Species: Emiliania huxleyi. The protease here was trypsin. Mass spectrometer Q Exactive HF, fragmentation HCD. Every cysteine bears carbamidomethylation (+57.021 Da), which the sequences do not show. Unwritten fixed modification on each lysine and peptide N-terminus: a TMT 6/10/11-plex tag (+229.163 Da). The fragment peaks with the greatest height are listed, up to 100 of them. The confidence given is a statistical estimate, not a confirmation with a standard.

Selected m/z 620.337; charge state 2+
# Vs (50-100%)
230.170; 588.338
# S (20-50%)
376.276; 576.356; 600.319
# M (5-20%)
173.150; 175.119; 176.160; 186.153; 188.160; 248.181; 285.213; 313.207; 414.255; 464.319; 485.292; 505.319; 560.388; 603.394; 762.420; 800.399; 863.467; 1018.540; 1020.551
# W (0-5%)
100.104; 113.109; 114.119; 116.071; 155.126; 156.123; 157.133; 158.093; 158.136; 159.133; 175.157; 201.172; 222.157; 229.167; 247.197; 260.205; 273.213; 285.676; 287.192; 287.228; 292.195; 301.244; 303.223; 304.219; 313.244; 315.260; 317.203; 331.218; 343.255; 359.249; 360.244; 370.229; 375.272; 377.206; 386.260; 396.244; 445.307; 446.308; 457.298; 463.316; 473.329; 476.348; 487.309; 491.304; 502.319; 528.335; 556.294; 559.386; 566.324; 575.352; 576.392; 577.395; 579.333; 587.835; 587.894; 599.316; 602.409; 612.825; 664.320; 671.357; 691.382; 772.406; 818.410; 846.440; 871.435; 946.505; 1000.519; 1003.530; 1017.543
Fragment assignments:
ion	m/z
y1 +K	376.276
y2 +E	505.319
y3 +A	576.356
y4 +D	691.382
y5 +A	762.420
y6 +T	863.467
b1 +M(+15.99)	377.206
b4 +TAD	664.320
y1-NH3	359.249
y2-H2O	487.309
y6-NH3	846.440
b2-CH4SO	414.255
b3-CH4SO	485.292
b4-CH4SO	600.319
b5-CH4SO	671.357
b6-CH4SO	800.399
precursor-CH4SO^2	588.338
intact tag	230.170
Best hit: M(+15.99)TADAEK
Posterior probability: 99%
Mods: oxidation on M1
Matched intensity: 57%
Cleavages seen: 6 of 6
Measured neutral mass: 1238.659 Da